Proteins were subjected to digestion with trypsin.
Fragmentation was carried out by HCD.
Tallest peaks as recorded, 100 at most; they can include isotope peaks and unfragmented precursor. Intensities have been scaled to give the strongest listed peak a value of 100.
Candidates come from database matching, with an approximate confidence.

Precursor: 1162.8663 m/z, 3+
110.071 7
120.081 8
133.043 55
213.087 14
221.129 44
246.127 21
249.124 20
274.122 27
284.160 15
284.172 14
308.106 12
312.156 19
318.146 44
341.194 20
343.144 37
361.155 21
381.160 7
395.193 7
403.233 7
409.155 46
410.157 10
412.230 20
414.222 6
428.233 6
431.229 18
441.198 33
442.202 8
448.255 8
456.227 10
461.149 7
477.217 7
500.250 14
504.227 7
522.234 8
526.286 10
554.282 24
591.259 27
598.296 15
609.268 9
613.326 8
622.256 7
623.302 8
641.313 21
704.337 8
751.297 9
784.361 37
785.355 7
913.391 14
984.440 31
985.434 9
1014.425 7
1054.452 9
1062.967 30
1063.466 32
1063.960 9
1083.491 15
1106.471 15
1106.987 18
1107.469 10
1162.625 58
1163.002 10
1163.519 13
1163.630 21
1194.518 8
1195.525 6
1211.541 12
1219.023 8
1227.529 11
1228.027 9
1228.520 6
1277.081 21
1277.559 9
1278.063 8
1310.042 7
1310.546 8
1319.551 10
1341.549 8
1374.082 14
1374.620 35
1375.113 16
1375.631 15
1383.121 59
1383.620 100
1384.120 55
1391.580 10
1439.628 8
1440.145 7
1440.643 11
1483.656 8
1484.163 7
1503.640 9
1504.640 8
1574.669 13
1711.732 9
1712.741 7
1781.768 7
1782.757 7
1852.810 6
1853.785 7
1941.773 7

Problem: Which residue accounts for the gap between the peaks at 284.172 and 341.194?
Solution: Peak-to-peak difference 57.022; matches glycine (G), residue mass 57.021.

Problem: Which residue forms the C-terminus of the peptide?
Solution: Residue: lysine (K).

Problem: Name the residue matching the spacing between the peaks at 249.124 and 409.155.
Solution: Observed 160.031, residue mass 160.031, matched to cysteine (C) with carbamidomethylation.

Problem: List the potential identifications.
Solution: {"TFC[+57.0215]LSLPDVELSPSGGN[+0.9840]HAEYQVAEGEGEAGHK": 0.98}

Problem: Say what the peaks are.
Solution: 110.07 is H immonium, 120.08 is F immonium, 133.04 is C(cam) immonium, 213.09 is internal PD, 221.13 is a2, 246.13 is internal C[+57.0215]L-CO, 249.12 is b2, 274.12 is internal C[+57.0215]L, 284.17 is y2, 308.11 is internal FC[+57.0215], 312.16 is internal PDV, 341.19 is y3, 343.14 is internal C[+57.0215]LS-H2O, 361.16 is internal C[+57.0215]LS, 381.16 is a3, 409.16 is b3, 410.16 is b3+i, 412.23 is y4, 441.20 is internal PDVE, 442.20 is internal PDVE+i, 504.23 is b4-H2O, 522.23 is b4, 554.28 is internal PDVEL, 591.26 is b5-H2O, 598.30 is y6, 609.27 is b5, 641.31 is internal PDVELS, 704.34 is b6-H2O, 784.36 is y8, 913.39 is y9, 984.44 is y10, 1014.43 is y20²⁺, 1054.45 is y21-NH3²⁺, 1062.97 is y21²⁺, 1063.47 is y21²⁺+i, 1063.96 is y21²⁺+2i, 1083.49 is y11, 1106.47 is y22²⁺, 1194.52 is y12-NH3, 1195.53 is y12-NH3+i, 1211.54 is y12, 1219.02 is y24-NH3²⁺, 1227.53 is y24²⁺, 1228.03 is y24²⁺+i, 1228.52 is y24²⁺+2i, 1277.08 is y25²⁺, 1374.62 is y13, 1375.63 is y13+i, 1383.12 is y27²⁺, 1383.62 is y27²⁺+i, 1384.12 is y27²⁺+2i

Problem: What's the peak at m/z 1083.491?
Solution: The identity of the m/z 1083.491 peak is y11: the last 11 residues (VAEGEGEAGHK), charge 1+.

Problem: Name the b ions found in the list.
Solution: b2, b3, b4 and b5.

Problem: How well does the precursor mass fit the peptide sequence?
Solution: The mass error is +2.6 ppm, as the calculated m/z is 1162.8633.